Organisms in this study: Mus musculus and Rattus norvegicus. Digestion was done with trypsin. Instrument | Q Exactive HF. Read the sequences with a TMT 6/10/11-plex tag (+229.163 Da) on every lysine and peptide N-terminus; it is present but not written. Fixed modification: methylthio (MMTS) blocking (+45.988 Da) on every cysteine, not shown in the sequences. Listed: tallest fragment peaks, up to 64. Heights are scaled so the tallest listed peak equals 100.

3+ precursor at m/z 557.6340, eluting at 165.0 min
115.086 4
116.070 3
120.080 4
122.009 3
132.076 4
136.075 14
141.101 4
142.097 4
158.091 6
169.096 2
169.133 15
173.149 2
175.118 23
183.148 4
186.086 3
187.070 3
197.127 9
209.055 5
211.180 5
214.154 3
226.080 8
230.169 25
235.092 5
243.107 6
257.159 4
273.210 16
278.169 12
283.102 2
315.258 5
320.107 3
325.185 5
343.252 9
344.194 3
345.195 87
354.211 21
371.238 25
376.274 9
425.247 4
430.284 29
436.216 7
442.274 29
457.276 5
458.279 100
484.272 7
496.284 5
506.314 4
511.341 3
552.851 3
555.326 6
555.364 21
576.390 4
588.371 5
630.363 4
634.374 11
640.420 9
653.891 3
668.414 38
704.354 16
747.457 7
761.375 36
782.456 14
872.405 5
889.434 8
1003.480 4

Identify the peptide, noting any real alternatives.
  DIPLNQGCLAPVR	0.99

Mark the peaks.
| m/z | ion |
|---|---|
| 141.101 | internal AP-CO |
| 158.091 | y1-NH3 |
| 169.096 | internal AP |
| 169.133 | internal PV-CO |
| 175.118 | y1 |
| 186.086 | internal QG |
| 197.127 | internal PV |
| 230.169 | intact tag |
| 243.107 | internal NQ |
| 257.159 | y2-NH3 |
| 320.107 | internal GCL |
| 325.185 | internal PLN |
| 345.195 | b1 |
| 354.211 | y3-NH3 |
| 371.238 | y3 |
| 425.247 | y4-NH3 |
| 430.284 | a2 |
| 442.274 | y4 |
| 458.279 | b2 |
| 555.326 | b3 |
| 555.364 | y5 |
| 640.420 | a4 |
| 668.414 | b4 |
| 704.354 | y6 |
| 761.375 | y7 |
| 782.456 | b5 |
| 872.405 | y8-NH3 |
| 889.434 | y8 |
| 1003.480 | y9 |

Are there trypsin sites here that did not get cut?
It has none.

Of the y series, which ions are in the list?
y1, y3, y4, y5, y6, y7, y8 and y9.